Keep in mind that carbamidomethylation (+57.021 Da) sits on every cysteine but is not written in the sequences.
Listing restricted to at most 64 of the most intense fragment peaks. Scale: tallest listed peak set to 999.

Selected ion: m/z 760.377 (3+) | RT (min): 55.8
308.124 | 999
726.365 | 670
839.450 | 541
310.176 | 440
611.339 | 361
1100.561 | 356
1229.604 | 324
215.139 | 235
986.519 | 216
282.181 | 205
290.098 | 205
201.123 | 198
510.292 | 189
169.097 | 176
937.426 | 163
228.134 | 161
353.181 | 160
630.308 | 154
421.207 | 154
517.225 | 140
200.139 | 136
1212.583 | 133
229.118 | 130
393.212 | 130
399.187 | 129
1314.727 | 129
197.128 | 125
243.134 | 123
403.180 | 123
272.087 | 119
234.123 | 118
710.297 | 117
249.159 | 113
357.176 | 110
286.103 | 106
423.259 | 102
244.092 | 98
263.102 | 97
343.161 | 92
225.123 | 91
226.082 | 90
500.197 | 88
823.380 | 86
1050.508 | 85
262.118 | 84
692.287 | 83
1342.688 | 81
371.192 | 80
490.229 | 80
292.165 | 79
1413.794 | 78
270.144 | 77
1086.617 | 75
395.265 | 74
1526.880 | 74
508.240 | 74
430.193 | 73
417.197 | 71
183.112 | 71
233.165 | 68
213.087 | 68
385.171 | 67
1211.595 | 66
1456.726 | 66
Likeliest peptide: SGYISSDLNIENFIDTSIYK (0.99)
Modifications: none
Chemical formula: C102H155N23O36
Share of listed intensity explained: 73%
Cleavages seen: 15 of 19
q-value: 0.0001
From protein: Extracellular solute-binding protein family 3 (Cthe_2789, A3DJ59)
Precursor neutral mass: 2278.109 Da
Peaks accounted for: 308.124: b3, 726.365: y6, 839.450: y7, 310.176: y2, 611.339: y5, 1100.561: y9, 1229.604: y10, 986.519: y8, 290.098: int. SSD, 201.123: int. IS, 510.292: y4, 937.426: b9, 228.134: int. LN, 421.207: b4, 200.139: int. LN-CO, 1212.583: y10-NH3, 229.118: int. DL, 393.212: a4, 403.180: int. ISSD, 272.087: int. SSD-H2O, 234.123: int. NF-CO, 710.297: b7, 357.176: int. NIE, 423.259: y3, 244.092: int. EN, 343.161: int. DLN, 226.082: int. EN-H2O, 823.380: b8, 1050.508: b10, 262.118: int. NF, 692.287: b7-H2O, 1342.688: y11, 490.229: b5-H2O, 292.165: y2-H2O, 508.240: b5, 430.193: int. SDLN, 417.197: int. IDTS, 183.112: int. IS-H2O, 1211.595: y10-H2O, 1456.726: y12
Further peaks fit a co-eluting peptide: ELQTPAILVDLDILENNIKK, charge 3, m/z 760.44; its peaks: 243.134: b2, 371.192: b3, 1086.617: y9, 1314.727: y11, 1413.794: y12, 1526.880: y13

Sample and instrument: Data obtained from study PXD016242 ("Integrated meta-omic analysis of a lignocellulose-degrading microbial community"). Experimental condition: organism: SEM1b microbial consortium (Ruminiclostridium thermocellum, Coprothermobacter proteolyticus, Methanothermobacter thermautotrophicus and others); material: cells from culture; medium: spruce cellulose medium; time: 13 h. Proteins were subjected to digestion with trypsin. Acquisition: HCD on Q Exactive.